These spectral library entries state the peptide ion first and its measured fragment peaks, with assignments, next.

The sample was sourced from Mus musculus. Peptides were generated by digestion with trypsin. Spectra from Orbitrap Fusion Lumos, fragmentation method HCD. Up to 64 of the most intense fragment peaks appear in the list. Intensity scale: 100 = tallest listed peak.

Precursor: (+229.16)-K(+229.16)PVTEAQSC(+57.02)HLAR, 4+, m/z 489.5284
507.32 (100) [b5(2+)],
496.30 (53) [y4],
543.34 (47) [b6(2+) iso1],
542.84 (46) [b6(2+)],
743.36 (46) [y6],
359.24 (44) [y3],
230.17 (35) [cleaved tag],
607.37 (35) [b7(2+) iso1],
442.80 (34) [b4(2+)],
493.33 (32),
280.22 (28),
175.12 (28) [y1],
246.16 (28) [y2],
656.33 (25) [y5],
294.22 (25) [b1(2+)],
606.87 (24) [b7(2+)],
392.28 (23) [b3(2+)],
551.86 (22),
551.36 (20),
433.80 (18) [b4-H2O(2+)],
528.85 (17),
587.43 (16) [b1],
248.65 (14) [y4(2+)],
378.28 (13),
169.13 (13) [internal-PV-CO],
1173.55 (13),
641.88 (13) [b8-H2O(2+) iso1],
871.42 (12) [y7],
178.20 (12),
650.89 (12) [b8(2+) iso1],
133.04 (12) [immonium C(cam)],
251.15 (11) [internal-HL],
593.38 (11),
854.40 (11) [y7-NH3],
429.31 (10),
943.46 (10) [y8 iso1],
592.87 (9),
432.31 (9),
942.46 (9) [y8],
641.38 (8) [b8-H2O(2+)],
485.52 (8),
428.81 (8),
1172.55 (8) [y10],
650.39 (8) [b8(2+)],
223.16 (7) [internal-HL-CO],
707.90 (7),
1085.68 (6) [b6 iso1],
298.10 (6) [internal-C(+57.02)H],
716.91 (6),
627.88 (6),
1072.50 (6) [y9 iso1],
479.27 (6) [y4-NH3],
197.13 (6) [internal-PV],
158.09 (6) [y1-NH3],
229.13 (6) [y2-NH3],
385.13 (6) [internal-SC(+57.02)H],
430.30 (6),
1084.68 (6) [b6],
1013.64 (6) [b5],
926.43 (5),
1071.50 (5) [y9],
485.31 (5),
722.39 (5),
411.18 (5) [internal-C(+57.02)HL]
P(correct): 99%

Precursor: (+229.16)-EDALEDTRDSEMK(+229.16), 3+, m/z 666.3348
548.79 (100) [y7(2+) iso1],
548.29 (83) [y7(2+)],
902.43 (70) [b6],
921.94 (38),
920.94 (32),
230.17 (32) [cleaved tag],
474.24 (31) [b2],
545.28 (24) [b3],
920.44 (21),
838.42 (20) [y5],
507.32 (20) [y2],
658.36 (19) [b4],
376.28 (18) [y1],
787.40 (18) [b5],
178.20 (17),
723.39 (17) [y4],
941.45 (17),
762.88 (16),
504.18 (13),
940.45 (13),
938.44 (12),
820.40 (9),
820.87 (9),
359.21 (9) [b1],
1687.76 (9),
913.43 (9),
1689.75 (8),
636.36 (7) [y3],
1683.73 (7),
638.31 (6),
911.93 (6),
698.25 (6),
241.13 (6),
526.78 (6),
630.37 (6) [a4],
884.92 (5),
404.16 (5),
762.38 (5) [y11(2+)],
1681.74 (5),
660.67 (5) [precursor-NH3(3+)],
738.31 (5),
937.44 (5),
606.30 (5),
331.22 (4) [a1],
589.26 (4),
1370.64 (4),
526.27 (4),
1369.64 (4),
1367.63 (4),
746.35 (4),
732.35 (4),
175.12 (4),
290.15 (4),
884.42 (3) [b6-H2O],
830.45 (3),
811.87 (3),
759.41 (3) [a5],
670.26 (3),
765.28 (3),
539.78 (3),
651.99 (3),
489.75 (3),
878.37 (3),
517.28 (3) [a3]
P(correct): 99%